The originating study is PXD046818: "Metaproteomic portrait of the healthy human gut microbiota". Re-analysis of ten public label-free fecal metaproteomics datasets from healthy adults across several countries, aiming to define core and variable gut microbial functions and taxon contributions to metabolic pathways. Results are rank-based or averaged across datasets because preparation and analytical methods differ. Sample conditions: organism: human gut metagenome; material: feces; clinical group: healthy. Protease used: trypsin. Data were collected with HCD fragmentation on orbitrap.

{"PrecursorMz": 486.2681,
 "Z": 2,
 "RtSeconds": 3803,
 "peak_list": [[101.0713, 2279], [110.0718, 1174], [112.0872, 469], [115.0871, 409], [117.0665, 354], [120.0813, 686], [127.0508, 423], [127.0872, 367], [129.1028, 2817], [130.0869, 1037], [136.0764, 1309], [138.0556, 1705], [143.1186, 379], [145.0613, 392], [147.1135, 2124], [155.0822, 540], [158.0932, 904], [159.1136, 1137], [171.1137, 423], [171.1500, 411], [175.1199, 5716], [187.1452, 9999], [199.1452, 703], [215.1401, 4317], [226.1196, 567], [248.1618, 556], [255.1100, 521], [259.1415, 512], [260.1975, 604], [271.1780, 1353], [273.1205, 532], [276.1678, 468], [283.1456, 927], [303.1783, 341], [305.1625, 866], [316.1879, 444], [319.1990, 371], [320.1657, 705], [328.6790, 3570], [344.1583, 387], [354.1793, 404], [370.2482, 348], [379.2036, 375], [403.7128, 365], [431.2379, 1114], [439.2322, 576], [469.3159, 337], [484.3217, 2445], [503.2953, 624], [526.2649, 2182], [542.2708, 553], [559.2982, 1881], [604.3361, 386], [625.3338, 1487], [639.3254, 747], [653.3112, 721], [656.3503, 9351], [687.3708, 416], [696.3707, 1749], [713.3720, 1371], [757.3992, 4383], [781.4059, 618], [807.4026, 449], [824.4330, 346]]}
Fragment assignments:
101.07 immonium Q
112.09 immonium R-17
158.09 y1-17
175.12 y1
187.15 a2
215.14 b2
226.12 internal PQ
303.18 y2
316.19 b3
320.17 y5-17^2
328.68 y5^2
354.18 internal PQQ
379.20 y6^2
431.24 y3
542.27 y4-17
559.30 y4
639.33 y5-17
656.35 y5
757.40 y6
Candidate: TLTPQQQR, probability 0.50; else TITPQQQR, probability 0.50
Observed mass: 970.522 Da